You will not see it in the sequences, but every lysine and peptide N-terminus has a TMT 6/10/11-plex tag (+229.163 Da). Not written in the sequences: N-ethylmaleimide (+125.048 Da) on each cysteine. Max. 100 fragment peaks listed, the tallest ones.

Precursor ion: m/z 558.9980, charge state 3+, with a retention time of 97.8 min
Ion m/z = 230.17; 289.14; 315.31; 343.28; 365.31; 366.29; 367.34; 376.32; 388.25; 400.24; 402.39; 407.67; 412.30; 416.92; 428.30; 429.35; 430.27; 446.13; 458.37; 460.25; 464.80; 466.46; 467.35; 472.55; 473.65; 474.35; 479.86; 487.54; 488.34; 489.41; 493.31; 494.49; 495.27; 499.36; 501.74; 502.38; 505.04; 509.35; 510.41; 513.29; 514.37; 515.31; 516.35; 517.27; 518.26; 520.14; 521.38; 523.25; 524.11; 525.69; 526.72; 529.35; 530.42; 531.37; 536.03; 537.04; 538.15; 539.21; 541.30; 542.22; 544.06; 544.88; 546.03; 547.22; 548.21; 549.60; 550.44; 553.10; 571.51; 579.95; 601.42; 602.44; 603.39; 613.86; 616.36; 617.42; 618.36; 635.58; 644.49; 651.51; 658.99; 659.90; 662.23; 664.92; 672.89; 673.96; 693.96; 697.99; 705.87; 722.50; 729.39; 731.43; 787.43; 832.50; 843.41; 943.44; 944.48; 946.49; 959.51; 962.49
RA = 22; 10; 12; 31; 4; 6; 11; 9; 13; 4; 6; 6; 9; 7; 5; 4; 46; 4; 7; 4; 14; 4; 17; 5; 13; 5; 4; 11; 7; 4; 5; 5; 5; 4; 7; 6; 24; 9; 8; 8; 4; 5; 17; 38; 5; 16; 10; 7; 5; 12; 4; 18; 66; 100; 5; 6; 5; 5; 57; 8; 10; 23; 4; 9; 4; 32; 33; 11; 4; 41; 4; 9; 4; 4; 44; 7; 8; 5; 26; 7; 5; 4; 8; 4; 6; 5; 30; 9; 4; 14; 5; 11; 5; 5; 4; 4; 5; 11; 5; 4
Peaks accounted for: y(3) at 289.14 | y(4) at 388.25 | b(6)^2 at 473.65 | y(5) at 517.27 | y(5) isotope at 518.26 | y(10)^2 at 529.35 | b(7)^2 at 530.42 | prec-H2O^3 at 553.10 | b(8)^2 at 579.95 | y(6) at 616.36 | y(6) isotope at 617.42 | b(3) at 618.36 | b(9)^2 at 644.49 | b(10)^2 at 693.96 | b(11)^2 at 722.50 | y(7) at 729.39 | b(4) at 731.43 | b(5) at 832.50 | y(8) at 843.41 | y(9) at 944.48 | b(6) at 946.49
Hits:
1. QFLLTNLVEVGGR 0.99
Chemical formula: C73[13C]4H128N19[15N]O21
Precursor error: +3.2 ppm
Intensity explained: 32%
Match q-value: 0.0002
Source protein: sn-1-specific diacylglycerol lipase ABHD11 (Abhd11, Q8K4F5)
Organism: Mus musculus

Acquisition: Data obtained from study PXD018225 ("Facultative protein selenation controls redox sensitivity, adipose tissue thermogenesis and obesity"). Material from Mus musculus was analysed. Digest: trypsin. The instrument in this experiment was LTQ Orbitrap Velos; ions were fragmented by CID. Low-resolution MS/MS; allow 0.5 m/z on fragment masses.